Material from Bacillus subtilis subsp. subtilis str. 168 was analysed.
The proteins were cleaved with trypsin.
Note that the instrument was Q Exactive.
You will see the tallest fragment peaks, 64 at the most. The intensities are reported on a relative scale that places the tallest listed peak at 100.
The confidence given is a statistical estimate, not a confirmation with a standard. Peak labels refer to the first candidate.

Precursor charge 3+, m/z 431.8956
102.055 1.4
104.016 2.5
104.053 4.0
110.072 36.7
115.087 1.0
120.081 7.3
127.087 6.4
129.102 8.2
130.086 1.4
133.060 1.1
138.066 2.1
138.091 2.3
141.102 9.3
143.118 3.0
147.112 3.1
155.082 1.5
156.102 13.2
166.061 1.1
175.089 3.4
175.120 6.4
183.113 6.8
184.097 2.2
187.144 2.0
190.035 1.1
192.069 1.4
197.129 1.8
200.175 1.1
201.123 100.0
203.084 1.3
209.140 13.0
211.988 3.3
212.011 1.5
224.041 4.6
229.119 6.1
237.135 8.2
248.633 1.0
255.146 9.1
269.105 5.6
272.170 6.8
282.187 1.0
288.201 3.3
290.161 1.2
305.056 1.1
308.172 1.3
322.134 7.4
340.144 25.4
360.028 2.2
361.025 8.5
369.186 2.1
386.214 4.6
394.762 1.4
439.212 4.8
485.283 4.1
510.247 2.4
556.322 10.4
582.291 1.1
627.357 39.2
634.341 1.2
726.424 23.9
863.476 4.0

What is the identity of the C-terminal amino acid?
R, that is, arginine.

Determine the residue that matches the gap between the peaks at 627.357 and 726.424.
It works out to 99.067, which fits valine (V) (residue mass 99.068).

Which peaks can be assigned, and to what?
imm(M): 104.05
imm(H): 110.07
internal AM-CO: 175.09
y1+: 175.12
a2+: 201.12
internal AM: 203.08
internal HV-CO: 209.14
b2+: 229.12
internal HV: 237.14
y2-NH3+: 255.15
internal MH: 269.11
y2+: 272.17
internal HVA: 308.17
internal AMH: 340.14
y3-NH3+: 369.19
y3+: 386.21
internal AMHV: 439.21
y4+: 485.28
y5+: 556.32
y6+: 627.36
y7+: 726.42
y8+: 863.48

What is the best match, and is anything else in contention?
1. DIAMHVAAVNPR (99%)

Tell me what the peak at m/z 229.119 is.
The m/z 229.119 peak is b2+, meaning the first 2 residues (DI), charge 1+.

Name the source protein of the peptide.
Elongation factor Ts (tsf, P80700), residues 179 to 190.